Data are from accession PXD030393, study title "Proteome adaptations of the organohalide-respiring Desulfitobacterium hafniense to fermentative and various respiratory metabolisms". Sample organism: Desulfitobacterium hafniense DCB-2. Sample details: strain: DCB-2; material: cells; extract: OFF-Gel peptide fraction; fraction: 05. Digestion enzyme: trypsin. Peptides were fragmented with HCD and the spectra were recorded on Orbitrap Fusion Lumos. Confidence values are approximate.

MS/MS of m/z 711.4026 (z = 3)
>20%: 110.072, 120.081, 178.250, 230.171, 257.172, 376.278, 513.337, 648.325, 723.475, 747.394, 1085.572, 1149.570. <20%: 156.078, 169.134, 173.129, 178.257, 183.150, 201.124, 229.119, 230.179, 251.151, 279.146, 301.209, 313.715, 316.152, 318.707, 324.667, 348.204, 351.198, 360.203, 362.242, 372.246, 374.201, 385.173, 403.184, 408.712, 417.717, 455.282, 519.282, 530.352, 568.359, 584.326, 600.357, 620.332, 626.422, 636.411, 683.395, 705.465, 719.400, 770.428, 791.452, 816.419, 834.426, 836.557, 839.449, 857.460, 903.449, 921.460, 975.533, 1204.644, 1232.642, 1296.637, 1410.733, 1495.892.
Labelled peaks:
110.072,immonium H
120.081,immonium F
173.129,int SL-28
201.124,int SL
229.119,int Q(deam)V
230.171,whole tag
251.151,int LH
257.172,y2^2
301.209,b1
313.715,y3^2
316.152,int Q(deam)VS
348.204,int PLH
362.242,y4^2
372.246,b2
376.278,y1
403.184,int Q(deam)VSS
455.282,b3-64
513.337,y2
519.282,b3
584.326,b4-64
620.332,a4
626.422,y3
648.325,b4
683.395,b5-64
705.465,y4-18
719.400,a5
723.475,y4
747.394,b5
770.428,b6-64
816.419,b6-18
834.426,b6
836.557,y5
857.460,b7-64
903.449,b7-18
921.460,b7
1085.572,b9-64
1149.570,b9
1232.642,b10-64
1296.637,b10
Assignment: (tmt)-AAM(ox)Q(deam)VSSLDFIPLHK(tmt)
Estimated confidence: 0.99
Chemical formula: C91[13C]8H160N20[15N]2O27S; Share of listed intensity explained: 82%; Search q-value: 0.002; Stretches of unproven order: L8-D9